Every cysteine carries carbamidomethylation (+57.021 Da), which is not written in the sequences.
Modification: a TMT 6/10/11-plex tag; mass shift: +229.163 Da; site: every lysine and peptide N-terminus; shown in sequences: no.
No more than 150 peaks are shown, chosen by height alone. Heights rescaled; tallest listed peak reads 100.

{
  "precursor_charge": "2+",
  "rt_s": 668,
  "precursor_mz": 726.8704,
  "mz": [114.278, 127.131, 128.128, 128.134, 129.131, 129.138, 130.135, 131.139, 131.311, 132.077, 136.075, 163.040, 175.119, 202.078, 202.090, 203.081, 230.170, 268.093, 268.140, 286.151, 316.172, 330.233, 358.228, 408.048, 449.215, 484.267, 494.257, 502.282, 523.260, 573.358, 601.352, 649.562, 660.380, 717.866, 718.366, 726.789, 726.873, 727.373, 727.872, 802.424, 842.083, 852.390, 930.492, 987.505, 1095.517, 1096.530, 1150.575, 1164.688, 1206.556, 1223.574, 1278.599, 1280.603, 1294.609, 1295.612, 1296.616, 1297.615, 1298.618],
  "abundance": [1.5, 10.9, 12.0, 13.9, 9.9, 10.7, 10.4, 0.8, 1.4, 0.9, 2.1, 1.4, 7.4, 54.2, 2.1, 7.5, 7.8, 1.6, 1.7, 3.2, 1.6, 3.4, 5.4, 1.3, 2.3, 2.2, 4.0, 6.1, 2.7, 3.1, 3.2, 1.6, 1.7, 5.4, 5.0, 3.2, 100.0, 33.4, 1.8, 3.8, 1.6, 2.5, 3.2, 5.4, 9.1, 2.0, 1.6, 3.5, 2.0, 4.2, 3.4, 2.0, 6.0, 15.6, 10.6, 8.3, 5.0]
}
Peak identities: 127.131: tag reporter, 128.128: tag reporter, 128.134: tag reporter, 129.131: tag reporter, 129.138: tag reporter, 130.135: tag reporter, 131.139: tag reporter, 136.075: imm. Y, 175.119: y1, 230.170: cleaved tag, 286.151: y2-NH3, 330.233: a1, 358.228: b1, 449.215: y3-NH3, 484.267: b3-H2O, 502.282: b3, 523.260: y4, 573.358: a4, 601.352: b4, 717.866: prec-H2O++, 718.366: prec-H2O++ isotope, 726.873: prec++, 727.373: prec++ isotope, 727.872: prec++ 2nd isotope, 802.424: b6, 852.390: y7, 930.492: b7, 987.505: b8, 1095.517: y10, 1150.575: b9
Match: QGSVSNQGYQR
Confidence in the match: almost certain
Mods: only the fixed ones
Calculated mass: 1451.7320 Da
Precursor error: -4.0 ppm
Matched intensity: 66%
Bond coverage: 8 of 10
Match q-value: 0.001
Order taken from the database: G2-S3, S5-N6

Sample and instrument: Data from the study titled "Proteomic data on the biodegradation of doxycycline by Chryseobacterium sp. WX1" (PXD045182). organism=Chryseobacterium sp. P567. Conditions of this sample: strain: WX1; material: cells; time: 24 h; medium: doxycycline degradation medium. The peptides come from proteins digested with trypsin. Note that the data were acquired on Orbitrap Exploris 480 with HCD fragmentation.